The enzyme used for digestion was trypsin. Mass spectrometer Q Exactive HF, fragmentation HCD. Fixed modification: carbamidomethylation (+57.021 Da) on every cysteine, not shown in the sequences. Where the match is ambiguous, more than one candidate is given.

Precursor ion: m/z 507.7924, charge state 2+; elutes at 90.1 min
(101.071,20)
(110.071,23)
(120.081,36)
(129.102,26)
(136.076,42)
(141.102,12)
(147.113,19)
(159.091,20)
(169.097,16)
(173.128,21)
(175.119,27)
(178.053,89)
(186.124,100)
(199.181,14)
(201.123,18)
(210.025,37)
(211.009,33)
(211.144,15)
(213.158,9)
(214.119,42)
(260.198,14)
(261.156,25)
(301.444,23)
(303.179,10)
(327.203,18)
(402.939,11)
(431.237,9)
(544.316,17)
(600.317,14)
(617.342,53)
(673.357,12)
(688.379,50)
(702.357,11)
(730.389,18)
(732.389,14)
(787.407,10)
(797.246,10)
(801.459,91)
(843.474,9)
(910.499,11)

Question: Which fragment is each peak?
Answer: 175.119: y1, 617.342: y5, 688.379: y6, 801.459: y7, 214.119: b2, 327.203: b3, 600.317: y5-NH3, 186.124: a2

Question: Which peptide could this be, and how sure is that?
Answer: NVLAPLMTR 98%
Another precursor seems to contribute: TAEAQLAYELQGAR, charge 3, m/z 507.60; its peaks: 303.179: y3, 431.237: y4, 544.316: y5, 673.357: y6